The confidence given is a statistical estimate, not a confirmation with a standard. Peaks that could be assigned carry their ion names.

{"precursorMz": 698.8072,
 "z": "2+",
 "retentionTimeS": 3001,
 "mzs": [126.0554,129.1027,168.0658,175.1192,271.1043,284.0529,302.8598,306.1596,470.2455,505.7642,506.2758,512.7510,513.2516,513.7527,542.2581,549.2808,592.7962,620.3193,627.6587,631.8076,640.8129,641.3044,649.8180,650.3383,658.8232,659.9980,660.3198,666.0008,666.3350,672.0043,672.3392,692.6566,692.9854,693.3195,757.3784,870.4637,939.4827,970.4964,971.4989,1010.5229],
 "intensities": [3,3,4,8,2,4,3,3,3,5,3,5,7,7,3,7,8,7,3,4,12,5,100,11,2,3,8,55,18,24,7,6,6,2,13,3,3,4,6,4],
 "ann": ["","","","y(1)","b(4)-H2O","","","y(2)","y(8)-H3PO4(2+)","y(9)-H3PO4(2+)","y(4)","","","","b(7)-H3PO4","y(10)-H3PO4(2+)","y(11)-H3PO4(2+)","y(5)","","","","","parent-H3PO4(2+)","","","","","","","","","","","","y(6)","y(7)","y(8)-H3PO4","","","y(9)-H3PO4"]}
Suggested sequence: GGSSAS[Phospho]LHNSLMR
Assignment confidence: high, 99%
Not ruled out: none
Calculated monoisotopic mass: 1395.5966 Da; Error: +2.3 ppm; Protein match: Sodium/potassium/calcium exchanger 2 (SLC24A2, Q9UI40); Neutral mass: 1395.600 Da; Order not shown by the fragments: G1-S6, S10-L11

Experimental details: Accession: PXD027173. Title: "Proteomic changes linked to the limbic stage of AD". Taxon: Homo sapiens. Experimental condition: material: brain tissue, entorhinal cortex; clinical group: Alzheimer's disease (Braak stage III-IV); extract: Fe(III)-IMAC phosphopeptide enrichment. Proteins were digested with trypsin. Data were collected with HCD fragmentation on Q Exactive HF.